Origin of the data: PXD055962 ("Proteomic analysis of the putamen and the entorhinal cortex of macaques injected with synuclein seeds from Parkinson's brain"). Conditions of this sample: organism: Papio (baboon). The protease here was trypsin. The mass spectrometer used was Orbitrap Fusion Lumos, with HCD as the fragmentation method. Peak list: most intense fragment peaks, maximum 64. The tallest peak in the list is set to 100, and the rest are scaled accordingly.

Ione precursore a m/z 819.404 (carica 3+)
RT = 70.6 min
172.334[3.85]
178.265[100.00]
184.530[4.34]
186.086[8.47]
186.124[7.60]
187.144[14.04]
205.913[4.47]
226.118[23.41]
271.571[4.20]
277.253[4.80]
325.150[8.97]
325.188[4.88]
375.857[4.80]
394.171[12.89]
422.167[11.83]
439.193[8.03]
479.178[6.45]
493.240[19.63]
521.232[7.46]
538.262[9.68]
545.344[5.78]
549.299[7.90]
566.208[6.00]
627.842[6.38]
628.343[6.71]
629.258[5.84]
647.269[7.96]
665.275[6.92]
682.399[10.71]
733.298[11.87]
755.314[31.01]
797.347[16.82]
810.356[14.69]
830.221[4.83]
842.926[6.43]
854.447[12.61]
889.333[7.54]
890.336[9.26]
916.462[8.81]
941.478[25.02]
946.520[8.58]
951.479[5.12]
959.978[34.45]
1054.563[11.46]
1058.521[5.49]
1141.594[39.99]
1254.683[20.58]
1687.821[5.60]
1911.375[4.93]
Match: D(-18.01)GVANVSFEDSVISLSGDHSIIGR, 0.85; other, 0.15
Formula: C105H166N30O38
Monoisotopic mass: 2455.1979 Da
Bond coverage: 12 of 23
Protein match: Superoxide dismutase [Cu-Zn] (SOD1, A0A096NQK0)
Position in protein: 93-116
Order taken from the database: D1-A4, E9-V12, G17-D18, S20-R24
Marked peaks:
- 545.344: y_5
- 682.399: y_6 +H
- 854.447: y_8 +GD
- 941.478: y_9 +S
- 1054.563: y_10 +L
- 1141.594: y_11 +S
- 1254.683: y_12 +I
- 627.842: y_12²⁺
- 842.926: y_16²⁺
- 916.462: y_17²⁺ +F
- 959.978: y_18²⁺ +S
- 325.150: b_4
- 439.193: b_5 +N
- 538.262: b_6 +V
- 422.167: b_5-NH3
- 521.232: b_6-NH3
- 226.118: a_3
- 186.086: AN internal
- 479.178: SFED internal
- 628.343: y_12²⁺ isotope